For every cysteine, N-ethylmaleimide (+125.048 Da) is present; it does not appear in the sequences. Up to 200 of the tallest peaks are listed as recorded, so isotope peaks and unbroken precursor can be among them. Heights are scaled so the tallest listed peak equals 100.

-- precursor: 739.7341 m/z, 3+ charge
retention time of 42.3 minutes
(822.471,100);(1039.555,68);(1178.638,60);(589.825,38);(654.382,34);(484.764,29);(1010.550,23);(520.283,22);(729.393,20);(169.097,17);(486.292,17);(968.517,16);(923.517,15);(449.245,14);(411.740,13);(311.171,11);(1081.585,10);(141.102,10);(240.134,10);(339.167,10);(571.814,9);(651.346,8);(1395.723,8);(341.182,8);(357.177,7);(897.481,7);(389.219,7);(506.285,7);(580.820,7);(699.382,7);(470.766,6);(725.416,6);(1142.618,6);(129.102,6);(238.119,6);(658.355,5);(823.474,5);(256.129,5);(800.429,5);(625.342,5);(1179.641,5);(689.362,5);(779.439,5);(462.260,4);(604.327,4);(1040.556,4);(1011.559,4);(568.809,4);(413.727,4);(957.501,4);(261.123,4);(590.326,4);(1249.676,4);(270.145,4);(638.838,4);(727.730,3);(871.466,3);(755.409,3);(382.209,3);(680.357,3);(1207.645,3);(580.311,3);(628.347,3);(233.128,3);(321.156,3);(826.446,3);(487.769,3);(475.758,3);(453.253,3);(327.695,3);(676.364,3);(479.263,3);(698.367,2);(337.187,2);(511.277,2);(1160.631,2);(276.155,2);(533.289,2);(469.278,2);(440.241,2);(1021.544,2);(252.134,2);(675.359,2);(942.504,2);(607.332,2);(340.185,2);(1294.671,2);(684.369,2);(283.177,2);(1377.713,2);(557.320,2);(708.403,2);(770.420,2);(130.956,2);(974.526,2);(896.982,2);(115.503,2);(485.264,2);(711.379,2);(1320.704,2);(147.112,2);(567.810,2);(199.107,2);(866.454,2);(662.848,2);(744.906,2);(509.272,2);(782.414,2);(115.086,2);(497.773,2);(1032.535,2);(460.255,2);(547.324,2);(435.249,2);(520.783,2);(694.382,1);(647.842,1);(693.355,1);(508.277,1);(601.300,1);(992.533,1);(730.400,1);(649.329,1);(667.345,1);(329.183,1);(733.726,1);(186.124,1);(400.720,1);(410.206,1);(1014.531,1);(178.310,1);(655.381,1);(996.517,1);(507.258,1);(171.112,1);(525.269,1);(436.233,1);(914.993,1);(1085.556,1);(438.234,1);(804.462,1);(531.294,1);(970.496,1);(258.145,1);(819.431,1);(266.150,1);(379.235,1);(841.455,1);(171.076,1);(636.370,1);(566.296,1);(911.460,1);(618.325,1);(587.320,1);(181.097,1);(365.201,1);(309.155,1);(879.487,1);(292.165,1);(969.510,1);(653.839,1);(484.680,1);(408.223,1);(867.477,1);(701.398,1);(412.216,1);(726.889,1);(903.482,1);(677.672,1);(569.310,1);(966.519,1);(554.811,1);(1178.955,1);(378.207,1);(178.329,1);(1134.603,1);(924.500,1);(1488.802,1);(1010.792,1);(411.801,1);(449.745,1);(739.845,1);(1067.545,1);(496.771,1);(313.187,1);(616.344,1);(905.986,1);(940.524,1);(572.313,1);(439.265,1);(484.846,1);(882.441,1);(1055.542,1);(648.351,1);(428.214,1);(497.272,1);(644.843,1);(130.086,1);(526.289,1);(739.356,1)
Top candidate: PYKPTAAPAAAPASTPAPAPIEK, 99%
PTMs: none | Elemental formula: C102H161N25O30 | Bonds covered: 18 of 22 | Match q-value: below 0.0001 | Species: Rhodotorula toruloides | Neutral mass: 2216.180 Da
Marked peaks: 129.102 [y1-18], 130.086 [y1-17], 141.102 [int AP-28], 147.112 [y1], 169.097 [int AP], 171.112 [int PT-28], 181.097 [int PT-18], 199.107 [int PT], 233.128 [a2], 238.119 [int PAS-18], 240.134 [int AAP], 252.134 [int PTA-18], 256.129 [int PAS], 258.145 [y2-18], 261.123 [b2], 266.150 [int PAP], 270.145 [int PTA], 276.155 [y2], 292.165 [int YK], 311.171 [int AAPA], 327.695 [y6^2], 337.187 [int PAPA], 340.185 [int PIE], 341.182 [int PTAA], 357.177 [int PAST], 365.201 [b7^2], 379.235 [int PAPI], 389.219 [b3], 408.223 [int PAAAP], 411.740 [y8^2], 413.727 [b8^2], 438.234 [int PTAAP], 440.241 [b9-18^2], 449.245 [b9^2], 449.745 [b9^2+i], 453.253 [y9-18^2], 462.260 [y9^2], 475.758 [b10-18^2], 479.263 [int PAAAPA], 484.764 [b10^2], 485.264 [b10^2+i], 486.292 [y4], 496.771 [y10-18^2], 497.272 [y10-18^2+i], 508.277 [int PAPIE], 509.272 [int PTAAPA], 511.277 [b11-18^2], 520.283 [b11^2], 520.783 [b11^2+i], 525.269 [int PASTPA], 547.324 [int PAPAPI], 568.809 [b12^2], 569.310 [b12^2+i], 580.820 [y12-18^2], 587.320 [b5], 589.825 [y12^2], 590.326 [y12^2+i], 604.327 [b13^2], 616.344 [y13-18^2], 625.342 [y13^2], 636.370 [y6-18], 638.838 [b14-18^2], 647.842 [b14^2], 654.382 [y6], 655.381 [y6+i], 658.355 [b6], 689.362 [b15-18^2], 698.367 [b15^2], 701.398 [a7], 711.379 [b7-18], 725.416 [y7], 729.393 [b7], 730.400 [b7+i], 733.726 [precursor-18^3], 744.906 [y16^2], 782.414 [b17^2], 804.462 [y8-18], 822.471 [y8], 823.474 [y8+i], 826.446 [b8], 866.454 [b19^2], 897.481 [b9], 905.986 [b20-18^2], 923.517 [y9], 940.524 [a10], 968.517 [b10], 992.533 [y10-18], 1010.550 [y10], 1011.559 [a11], 1021.544 [b11-18], 1039.555 [b11], 1040.556 [b11+i], 1081.585 [y11], 1160.631 [y12-18], 1178.638 [y12], 1179.641 [y12+i], 1207.645 [b13], 1249.676 [y13], 1294.671 [b14], 1320.704 [y14], 1377.713 [b15-18], 1395.723 [b15], 1488.802 [y16]

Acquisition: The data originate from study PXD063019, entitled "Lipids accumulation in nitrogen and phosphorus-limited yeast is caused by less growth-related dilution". Species listed for the study: Yarrowia lipolytica and Rhodotorula toruloides. Recorded for this sample: strain: IFO0880; material: cells; method: label-free data-dependent acquisition, Orbitrap Fusion Lumos. The proteins had been digested by trypsin. MS2 fragmentation method: HCD.